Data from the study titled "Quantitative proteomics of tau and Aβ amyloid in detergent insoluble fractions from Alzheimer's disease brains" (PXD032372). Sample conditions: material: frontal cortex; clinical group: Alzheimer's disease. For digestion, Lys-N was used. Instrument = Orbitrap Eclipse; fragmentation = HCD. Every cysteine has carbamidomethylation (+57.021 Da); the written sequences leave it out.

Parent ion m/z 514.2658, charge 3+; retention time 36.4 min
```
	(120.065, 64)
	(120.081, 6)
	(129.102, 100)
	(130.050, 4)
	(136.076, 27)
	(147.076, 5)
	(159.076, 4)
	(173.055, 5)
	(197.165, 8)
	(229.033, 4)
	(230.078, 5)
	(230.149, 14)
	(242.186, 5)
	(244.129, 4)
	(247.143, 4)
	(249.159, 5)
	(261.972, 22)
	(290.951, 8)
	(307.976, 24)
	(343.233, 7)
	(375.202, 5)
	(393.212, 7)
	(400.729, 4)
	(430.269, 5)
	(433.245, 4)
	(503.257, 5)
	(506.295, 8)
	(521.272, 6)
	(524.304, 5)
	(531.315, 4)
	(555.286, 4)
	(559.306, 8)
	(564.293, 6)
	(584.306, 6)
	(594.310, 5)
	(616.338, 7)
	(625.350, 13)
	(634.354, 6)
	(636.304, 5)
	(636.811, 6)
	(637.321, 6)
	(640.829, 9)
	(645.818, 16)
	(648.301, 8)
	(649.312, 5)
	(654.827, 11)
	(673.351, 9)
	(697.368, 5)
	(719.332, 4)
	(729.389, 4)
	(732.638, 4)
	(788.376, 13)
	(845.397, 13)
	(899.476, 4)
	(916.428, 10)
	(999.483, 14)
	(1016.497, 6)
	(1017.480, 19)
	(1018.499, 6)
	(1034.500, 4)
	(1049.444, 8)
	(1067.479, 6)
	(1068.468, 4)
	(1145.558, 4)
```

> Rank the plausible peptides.
* KITSEGGDGATKYIT, probability 99%

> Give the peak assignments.
120.065 [y1]; 136.076 [imm Y]; 173.055 [int. GD]; 230.078 [int. GGD]; 230.149 [int. TK]; 242.186 [b2]; 343.233 [b3]; 375.202 [int. TKY-H2O]; 393.212 [int. TKY]; 430.269 [b4]; 506.295 [y4-H2O]; 524.304 [y4]; 531.315 [a5]; 559.306 [b5]; 564.293 [b12-H2O^2+]; 616.338 [b6]; 625.350 [y5]; 645.818 [b13-H2O^2+]; 654.827 [b13^2+]; 673.351 [b7]; 788.376 [b8]; 845.397 [b9]; 916.428 [b10]; 999.483 [b11-H2O]; 1017.480 [b11]; 1145.558 [b12]

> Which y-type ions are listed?
y1, y4 and y5.

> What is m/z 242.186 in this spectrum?
What appears at m/z 242.186 is b2, namely the first 2 residues (KI), charge 1+.

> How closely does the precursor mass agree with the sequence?
m/z calculated: 514.2666. Resulting error: -1.6 ppm.